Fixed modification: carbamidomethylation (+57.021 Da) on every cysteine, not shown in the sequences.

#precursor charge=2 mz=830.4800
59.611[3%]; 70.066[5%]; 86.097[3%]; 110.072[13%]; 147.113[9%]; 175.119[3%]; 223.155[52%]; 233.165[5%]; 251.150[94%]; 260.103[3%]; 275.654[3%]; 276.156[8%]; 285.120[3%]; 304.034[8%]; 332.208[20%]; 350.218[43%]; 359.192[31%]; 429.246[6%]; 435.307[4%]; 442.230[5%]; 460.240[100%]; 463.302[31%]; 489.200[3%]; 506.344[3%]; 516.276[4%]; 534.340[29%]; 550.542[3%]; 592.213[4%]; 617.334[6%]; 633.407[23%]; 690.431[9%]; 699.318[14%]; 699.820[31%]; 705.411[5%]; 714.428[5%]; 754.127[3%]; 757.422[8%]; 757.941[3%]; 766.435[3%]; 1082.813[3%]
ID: HIVIAVGGRPTVPSEK
Assignment confidence: near certain
PTMs: none
Molecular formula: C74H126N22O21
Monoisotopic mass: 1658.9468 Da
Precursor error: -0.8 ppm
Matched intensity: 75%
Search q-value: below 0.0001
Order not fixed by the main ion series: H1-I2, G8-V12, P13-S14
Assigned peaks: Imm-P 70.07, Imm-L/I 86.10, Imm-H 110.07, y1+ 147.11, a2+ 223.16, b2+ 251.15, y2+ 276.16, b3-H2O+ 332.21, b3+ 350.22, a4+ 435.31, y4-H2O+ 442.23, y4+ 460.24, b4+ 463.30, a5+ 506.34, b5+ 534.34, b6+ 633.41, b7+ 690.43, y14++ 705.41

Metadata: Organism: Cryptococcus neoformans VNI. Recorded for this sample: strain: clinical isolate 2807 (VNI); material: cytoplasmic protein extract of yeast cells; medium: minimal medium. Proteolytic enzyme: trypsin. The instrument in this experiment was Q Exactive HF.